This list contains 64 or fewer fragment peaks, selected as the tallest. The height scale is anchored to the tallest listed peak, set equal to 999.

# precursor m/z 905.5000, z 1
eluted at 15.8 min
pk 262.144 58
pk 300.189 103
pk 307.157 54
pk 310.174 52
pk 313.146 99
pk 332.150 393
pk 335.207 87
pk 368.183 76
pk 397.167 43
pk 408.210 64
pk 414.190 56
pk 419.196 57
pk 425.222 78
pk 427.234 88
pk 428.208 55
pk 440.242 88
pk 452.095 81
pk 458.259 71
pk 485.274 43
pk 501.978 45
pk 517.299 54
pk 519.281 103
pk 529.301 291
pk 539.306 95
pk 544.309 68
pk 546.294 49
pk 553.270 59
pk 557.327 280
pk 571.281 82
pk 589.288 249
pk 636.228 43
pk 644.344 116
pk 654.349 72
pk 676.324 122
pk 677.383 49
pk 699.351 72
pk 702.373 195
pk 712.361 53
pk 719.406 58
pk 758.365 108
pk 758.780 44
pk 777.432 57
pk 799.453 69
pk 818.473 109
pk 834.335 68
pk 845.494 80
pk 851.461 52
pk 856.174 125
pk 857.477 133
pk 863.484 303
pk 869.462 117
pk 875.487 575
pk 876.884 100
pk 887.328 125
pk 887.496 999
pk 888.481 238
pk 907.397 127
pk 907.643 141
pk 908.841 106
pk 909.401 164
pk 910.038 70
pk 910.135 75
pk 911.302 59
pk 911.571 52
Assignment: SVISGISSR
Match confidence: very strong, 99%
Other candidates: none
Modified residues: none | Formula: C37H68N12O14 | Calculated mass: 904.4978 Da | Precursor error: -5.6 ppm | Cleavages seen: 6 of 8 | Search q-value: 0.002 | From protein: Cohesin subunit SA-2 (STAG2, Q8N3U4) | Residues: 1058-1066 | Measured neutral mass: 904.493 Da | Residues whose order the peaks leave open: G5-I6, S8-R9
Marked peaks: 262.144 -> y2, 300.189 -> b3, 519.281 -> y5, 539.306 -> b6-H2O, 557.327 -> b6, 589.288 -> y6-NH3, 644.344 -> b7, 702.373 -> y7-NH3, 719.406 -> y7, 818.473 -> y8, 887.496 -> prec-H2O, 888.481 -> prec-NH3

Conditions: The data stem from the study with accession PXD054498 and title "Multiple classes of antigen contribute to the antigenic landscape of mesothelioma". Organism: Homo sapiens. The peptides went into the measurement without being digested by a protease. Data were collected on Bruker Daltonics timsTOF series.